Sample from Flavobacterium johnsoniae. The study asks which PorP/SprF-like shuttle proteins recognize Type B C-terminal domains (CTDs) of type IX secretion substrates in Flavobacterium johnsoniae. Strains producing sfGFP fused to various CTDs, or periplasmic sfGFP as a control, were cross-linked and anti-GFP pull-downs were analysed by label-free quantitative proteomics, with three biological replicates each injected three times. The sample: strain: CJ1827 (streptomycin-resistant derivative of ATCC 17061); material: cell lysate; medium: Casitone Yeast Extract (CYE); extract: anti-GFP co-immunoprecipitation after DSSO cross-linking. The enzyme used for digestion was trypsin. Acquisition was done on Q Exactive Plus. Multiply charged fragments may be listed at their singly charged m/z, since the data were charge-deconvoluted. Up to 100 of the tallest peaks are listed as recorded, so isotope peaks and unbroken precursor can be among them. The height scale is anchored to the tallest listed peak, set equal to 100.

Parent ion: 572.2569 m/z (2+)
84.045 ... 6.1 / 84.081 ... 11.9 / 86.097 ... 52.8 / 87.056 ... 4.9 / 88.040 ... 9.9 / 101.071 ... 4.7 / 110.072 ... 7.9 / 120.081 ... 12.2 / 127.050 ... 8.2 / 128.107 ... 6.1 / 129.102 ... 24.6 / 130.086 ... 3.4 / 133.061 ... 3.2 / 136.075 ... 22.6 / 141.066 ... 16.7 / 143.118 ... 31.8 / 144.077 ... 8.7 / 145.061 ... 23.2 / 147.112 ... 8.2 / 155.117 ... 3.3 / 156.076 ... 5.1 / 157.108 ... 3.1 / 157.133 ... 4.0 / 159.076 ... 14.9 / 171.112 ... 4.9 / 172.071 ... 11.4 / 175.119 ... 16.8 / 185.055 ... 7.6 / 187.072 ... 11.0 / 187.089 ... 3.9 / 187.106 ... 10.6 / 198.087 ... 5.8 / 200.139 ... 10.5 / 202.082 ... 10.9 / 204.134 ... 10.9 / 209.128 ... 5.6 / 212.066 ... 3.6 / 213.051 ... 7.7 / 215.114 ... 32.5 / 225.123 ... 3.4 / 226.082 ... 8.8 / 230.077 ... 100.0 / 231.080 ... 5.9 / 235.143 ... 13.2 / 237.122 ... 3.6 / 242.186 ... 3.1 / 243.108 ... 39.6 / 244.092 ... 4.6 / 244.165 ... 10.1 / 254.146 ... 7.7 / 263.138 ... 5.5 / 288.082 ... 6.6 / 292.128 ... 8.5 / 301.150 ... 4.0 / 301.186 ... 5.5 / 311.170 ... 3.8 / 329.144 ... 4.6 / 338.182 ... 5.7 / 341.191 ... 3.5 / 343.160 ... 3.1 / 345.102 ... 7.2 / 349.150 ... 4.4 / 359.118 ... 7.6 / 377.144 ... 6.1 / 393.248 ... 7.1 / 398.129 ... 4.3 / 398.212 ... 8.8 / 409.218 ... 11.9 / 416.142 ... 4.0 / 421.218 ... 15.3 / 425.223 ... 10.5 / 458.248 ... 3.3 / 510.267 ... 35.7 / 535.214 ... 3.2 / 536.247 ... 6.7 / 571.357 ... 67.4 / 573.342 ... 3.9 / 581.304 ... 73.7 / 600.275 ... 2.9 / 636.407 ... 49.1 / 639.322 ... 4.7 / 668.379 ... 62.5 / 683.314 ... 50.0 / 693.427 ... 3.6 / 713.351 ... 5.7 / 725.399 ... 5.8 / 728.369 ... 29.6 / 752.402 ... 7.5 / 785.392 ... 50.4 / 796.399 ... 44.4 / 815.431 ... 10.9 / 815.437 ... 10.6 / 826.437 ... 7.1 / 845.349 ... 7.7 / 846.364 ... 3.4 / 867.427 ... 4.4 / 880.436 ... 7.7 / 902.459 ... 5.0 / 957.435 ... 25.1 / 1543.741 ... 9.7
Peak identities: y1 = 175.119, y2 = 338.182, y3 = 409.218, y4 = 510.267, y5 = 581.304, y6 = 728.369, y7 = 785.392, y8 = 957.435, b2 = 187.072, b3 = 359.118, b4 = 416.142, y1-H2O = 157.108, b4-H2O = 398.129, a2 = 159.076, internal DD(cam)G = 345.102, internal D(cam)GF = 377.144, imm D = 88.040, imm F = 120.081, imm Y = 136.075
Best candidate: ADD(cam)GFATAYR [40%] or AD(cam)DGFATAYR [25%] or (cam)-ADDGFATAYR [5%]
Neutral mass: 1142.499 Da